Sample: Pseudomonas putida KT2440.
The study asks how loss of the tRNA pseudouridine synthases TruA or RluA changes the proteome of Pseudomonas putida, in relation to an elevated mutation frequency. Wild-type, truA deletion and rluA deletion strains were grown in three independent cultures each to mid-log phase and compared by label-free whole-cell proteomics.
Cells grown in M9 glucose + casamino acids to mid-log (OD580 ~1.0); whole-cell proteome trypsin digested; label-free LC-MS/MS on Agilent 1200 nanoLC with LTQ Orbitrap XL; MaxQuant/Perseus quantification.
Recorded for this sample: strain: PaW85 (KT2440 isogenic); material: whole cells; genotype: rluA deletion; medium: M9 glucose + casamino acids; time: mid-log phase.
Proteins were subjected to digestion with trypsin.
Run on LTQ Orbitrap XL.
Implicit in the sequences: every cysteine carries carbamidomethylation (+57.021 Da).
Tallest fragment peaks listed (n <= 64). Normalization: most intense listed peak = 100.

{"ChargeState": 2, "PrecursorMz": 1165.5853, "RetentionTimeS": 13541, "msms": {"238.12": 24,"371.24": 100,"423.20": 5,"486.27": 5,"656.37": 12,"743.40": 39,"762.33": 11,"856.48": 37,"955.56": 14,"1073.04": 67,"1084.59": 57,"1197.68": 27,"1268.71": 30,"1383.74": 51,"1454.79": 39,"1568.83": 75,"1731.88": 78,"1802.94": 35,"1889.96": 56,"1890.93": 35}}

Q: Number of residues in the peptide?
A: Peptide length = 23 residues.

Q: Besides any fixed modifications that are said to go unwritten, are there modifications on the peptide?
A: No, there is none to report.

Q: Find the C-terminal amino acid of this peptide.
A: Arginine, i.e. R.

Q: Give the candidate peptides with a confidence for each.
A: ANPSASAYNADAIEVLSGLDPVR (prob. 0.99)

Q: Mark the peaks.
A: 371.24 -> y3, 1731.88 -> y16, 1568.83 -> y15, 1073.04 -> y21++, 1084.59 -> y10, 1889.96 -> y18, 1383.74 -> y13, 1454.79 -> y14, 743.40 -> y7, 856.48 -> y8, 1802.94 -> y17, 1268.71 -> y12, 1197.68 -> y11, 955.56 -> y9, 656.37 -> y6, 762.33 -> b8, 423.20 -> b5-H2O, 486.27 -> y4